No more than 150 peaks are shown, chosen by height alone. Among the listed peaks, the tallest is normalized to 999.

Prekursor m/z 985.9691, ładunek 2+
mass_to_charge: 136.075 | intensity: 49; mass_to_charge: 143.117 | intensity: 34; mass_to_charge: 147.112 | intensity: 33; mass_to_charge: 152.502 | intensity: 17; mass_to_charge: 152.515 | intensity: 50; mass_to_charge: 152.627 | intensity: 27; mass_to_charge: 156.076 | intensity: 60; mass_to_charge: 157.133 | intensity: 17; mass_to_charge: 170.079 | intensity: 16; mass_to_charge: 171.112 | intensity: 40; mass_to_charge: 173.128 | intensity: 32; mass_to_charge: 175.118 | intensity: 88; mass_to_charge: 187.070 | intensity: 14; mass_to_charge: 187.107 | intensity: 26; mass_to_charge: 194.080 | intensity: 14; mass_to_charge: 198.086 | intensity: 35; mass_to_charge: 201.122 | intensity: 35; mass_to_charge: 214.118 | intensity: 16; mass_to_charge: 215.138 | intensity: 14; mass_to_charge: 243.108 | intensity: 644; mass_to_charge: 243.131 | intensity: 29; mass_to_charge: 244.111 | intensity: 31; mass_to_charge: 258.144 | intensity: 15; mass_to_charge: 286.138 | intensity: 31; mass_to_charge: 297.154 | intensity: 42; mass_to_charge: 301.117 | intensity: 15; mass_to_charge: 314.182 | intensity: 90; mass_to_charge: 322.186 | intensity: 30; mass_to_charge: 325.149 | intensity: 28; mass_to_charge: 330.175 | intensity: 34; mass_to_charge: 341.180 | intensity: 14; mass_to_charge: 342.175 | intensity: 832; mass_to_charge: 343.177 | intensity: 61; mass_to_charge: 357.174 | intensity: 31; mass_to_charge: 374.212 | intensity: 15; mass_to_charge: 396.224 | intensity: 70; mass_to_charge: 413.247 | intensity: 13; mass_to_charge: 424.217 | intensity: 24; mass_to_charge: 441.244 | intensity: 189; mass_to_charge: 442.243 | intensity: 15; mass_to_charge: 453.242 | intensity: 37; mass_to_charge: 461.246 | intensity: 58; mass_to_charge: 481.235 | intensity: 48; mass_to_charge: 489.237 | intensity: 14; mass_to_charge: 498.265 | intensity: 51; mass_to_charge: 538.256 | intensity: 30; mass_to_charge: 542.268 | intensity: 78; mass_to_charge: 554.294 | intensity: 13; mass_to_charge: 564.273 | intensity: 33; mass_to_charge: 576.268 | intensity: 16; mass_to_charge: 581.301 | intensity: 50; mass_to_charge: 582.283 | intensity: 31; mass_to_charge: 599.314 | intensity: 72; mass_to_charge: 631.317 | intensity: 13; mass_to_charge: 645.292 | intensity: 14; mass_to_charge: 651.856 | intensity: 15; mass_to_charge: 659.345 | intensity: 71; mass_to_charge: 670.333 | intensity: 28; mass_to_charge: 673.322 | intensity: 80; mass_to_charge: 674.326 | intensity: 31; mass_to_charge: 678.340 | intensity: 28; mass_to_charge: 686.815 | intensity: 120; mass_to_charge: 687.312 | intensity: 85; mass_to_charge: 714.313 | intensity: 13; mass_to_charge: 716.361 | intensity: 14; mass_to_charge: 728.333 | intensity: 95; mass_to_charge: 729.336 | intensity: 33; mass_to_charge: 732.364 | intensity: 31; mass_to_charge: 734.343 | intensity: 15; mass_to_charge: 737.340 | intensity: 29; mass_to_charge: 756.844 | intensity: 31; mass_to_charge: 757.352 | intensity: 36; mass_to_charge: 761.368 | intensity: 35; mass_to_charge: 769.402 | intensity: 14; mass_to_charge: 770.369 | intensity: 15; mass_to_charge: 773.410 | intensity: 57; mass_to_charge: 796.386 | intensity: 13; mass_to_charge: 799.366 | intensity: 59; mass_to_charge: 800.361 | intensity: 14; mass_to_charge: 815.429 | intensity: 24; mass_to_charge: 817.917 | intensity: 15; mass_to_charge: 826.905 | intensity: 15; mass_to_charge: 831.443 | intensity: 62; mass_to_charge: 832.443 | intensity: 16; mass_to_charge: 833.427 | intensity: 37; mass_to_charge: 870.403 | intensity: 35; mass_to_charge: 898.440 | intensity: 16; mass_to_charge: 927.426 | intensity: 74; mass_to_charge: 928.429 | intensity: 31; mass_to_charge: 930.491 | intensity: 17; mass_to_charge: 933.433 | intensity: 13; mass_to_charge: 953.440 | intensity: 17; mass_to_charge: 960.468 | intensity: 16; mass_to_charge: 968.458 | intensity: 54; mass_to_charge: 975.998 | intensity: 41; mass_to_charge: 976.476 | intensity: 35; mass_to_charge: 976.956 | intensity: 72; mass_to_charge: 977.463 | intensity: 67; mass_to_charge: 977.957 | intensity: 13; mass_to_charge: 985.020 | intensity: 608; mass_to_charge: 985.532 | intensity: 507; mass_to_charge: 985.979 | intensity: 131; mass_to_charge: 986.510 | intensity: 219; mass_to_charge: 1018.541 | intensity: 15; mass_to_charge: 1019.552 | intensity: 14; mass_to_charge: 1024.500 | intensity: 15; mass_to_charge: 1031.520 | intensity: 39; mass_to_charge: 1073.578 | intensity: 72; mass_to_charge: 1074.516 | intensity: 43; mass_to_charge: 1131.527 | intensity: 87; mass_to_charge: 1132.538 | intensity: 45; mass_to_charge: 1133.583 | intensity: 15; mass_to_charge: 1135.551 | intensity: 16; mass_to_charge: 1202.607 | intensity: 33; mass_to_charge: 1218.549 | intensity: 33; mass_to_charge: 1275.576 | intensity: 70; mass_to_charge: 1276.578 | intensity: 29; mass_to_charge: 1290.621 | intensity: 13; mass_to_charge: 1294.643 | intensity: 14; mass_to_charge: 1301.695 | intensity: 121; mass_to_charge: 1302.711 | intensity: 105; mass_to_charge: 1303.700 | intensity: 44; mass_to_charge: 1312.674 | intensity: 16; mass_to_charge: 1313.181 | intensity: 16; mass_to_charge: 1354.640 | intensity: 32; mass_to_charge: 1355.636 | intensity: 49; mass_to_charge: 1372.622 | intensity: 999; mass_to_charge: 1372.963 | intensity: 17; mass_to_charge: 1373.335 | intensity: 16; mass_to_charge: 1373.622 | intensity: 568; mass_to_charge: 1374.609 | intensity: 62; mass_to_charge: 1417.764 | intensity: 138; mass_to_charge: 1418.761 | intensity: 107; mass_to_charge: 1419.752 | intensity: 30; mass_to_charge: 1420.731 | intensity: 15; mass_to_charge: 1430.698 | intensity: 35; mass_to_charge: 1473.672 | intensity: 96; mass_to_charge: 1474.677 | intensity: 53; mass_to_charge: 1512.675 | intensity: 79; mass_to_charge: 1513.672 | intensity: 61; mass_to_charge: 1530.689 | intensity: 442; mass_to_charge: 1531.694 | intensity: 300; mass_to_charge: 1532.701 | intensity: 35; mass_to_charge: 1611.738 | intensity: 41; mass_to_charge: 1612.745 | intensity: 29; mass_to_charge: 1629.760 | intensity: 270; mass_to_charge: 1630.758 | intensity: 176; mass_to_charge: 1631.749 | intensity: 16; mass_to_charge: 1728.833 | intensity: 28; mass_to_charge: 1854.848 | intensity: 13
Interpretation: [+57.0215]-ANVVGTPGSGFGAAGEGYFR (confidence 70%)
Peak annotations: 175.118 [y1]; 322.186 [y2]; 542.268 [y4]; 728.333 [y6]; 799.366 [y7]; 870.403 [y8]; 927.426 [y9]; 1131.527 [y11]; 1218.549 [y12]; 1275.576 [y13]; 1372.622 [y14]; 686.815 [y14^2]; 1473.672 [y15]; 737.340 [y15^2]; 1530.689 [y16]; 1629.760 [y17]; 1728.833 [y18]; 243.108 [b2]; 342.175 [b3]; 441.244 [b4]; 498.265 [b5]; 599.314 [b6]; 1512.675 [y16-H2O]; 756.844 [y16-H2O^2]; 1611.738 [y17-H2O]; 325.149 [b3-NH3]; 424.217 [b4-NH3]; 481.235 [b5-NH3]; 581.301 [b6-H2O]; 582.283 [b6-NH3]; 314.182 [a3]; 413.247 [a4]; 976.956 [precursor-H2O^2]; 187.070 [int GE]; 214.118 [int NV]; 258.144 [int VGT]; 136.075 [imm Y]; 244.111 [b2 iso1]; 343.177 [b3 iso1]; 687.312 [y14^2 iso1]; 729.336 [y6 iso1]; 757.352 [y16-H2O^2 iso1]; 928.429 [y9 iso1]; 977.463 [precursor-H2O^2 iso1]; 977.957 [precursor-H2O^2 iso2]; 1132.538 [y11 iso1]; 1276.578 [y13 iso1]; 1373.622 [y14 iso1]; 1474.677 [y15 iso1]; 1513.672 [y16-H2O iso1]; 1531.694 [y16 iso1]; 1532.701 [y16 iso2]; 1612.745 [y17-H2O iso1]; 1630.758 [y17 iso1]; 1631.749 [y17 iso2]

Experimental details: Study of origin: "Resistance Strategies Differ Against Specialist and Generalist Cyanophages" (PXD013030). Conditions of this sample: organism: Synechococcus; treatment: cyanophage infection. The digesting enzyme was trypsin. Instrument used: Q Exactive. Fragmentation used: HCD.